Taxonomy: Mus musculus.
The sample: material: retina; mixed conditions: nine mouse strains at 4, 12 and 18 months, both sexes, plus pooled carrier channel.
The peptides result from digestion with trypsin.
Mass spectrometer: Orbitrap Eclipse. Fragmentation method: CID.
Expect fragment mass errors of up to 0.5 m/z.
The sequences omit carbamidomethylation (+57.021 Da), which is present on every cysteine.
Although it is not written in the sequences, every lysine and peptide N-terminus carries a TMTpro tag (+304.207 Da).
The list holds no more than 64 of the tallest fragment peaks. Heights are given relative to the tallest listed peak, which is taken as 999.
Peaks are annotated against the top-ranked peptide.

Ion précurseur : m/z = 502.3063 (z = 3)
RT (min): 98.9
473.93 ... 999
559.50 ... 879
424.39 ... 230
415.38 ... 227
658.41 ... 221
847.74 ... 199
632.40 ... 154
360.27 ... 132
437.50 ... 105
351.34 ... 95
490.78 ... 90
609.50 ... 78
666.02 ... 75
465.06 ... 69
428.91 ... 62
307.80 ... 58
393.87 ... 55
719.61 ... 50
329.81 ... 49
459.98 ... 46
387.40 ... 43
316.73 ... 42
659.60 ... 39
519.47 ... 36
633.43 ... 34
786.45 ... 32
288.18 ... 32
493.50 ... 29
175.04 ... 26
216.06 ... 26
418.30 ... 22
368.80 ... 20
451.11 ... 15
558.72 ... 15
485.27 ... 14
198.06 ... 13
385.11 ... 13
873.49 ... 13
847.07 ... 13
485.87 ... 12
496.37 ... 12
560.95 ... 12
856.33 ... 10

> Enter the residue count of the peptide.
Length: 11 residues.

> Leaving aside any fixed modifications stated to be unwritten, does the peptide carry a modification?
The answer is no.

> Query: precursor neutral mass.
By the relation M = (m/z − 1.00728) × 3, M is 1503.897 Da.

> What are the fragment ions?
{"175.04": "y1", "288.18": "y2", "387.40": "y3", "559.50": "y5", "658.41": "y6", "329.81": "y6^2", "786.45": "y7", "393.87": "y7^2", "437.50": "y8^2", "418.30": "b1", "519.47": "b2", "632.40": "b3", "719.61": "b4", "360.27": "b4^2", "847.74": "b5", "424.39": "b5^2", "473.93": "b6^2", "609.50": "b9^2", "666.02": "b10^2", "415.38": "b5-H2O^2", "465.06": "b6-H2O^2", "493.50": "b7-H2O^2", "633.43": "b3 isotope", "659.60": "y6 isotope"}

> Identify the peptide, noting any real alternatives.
1. ITLSQVGDVLR (99%)

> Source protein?
Myosin light chain 1/3, skeletal muscle isoform (Myl1, P05977), residues 64 to 74.

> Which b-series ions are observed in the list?
b1, b2, b3, b4, b5, b6, b9 and b10.

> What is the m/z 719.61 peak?
Ion b4 is the peak at m/z 719.61: the first 4 residues (ITLS), charge 1+.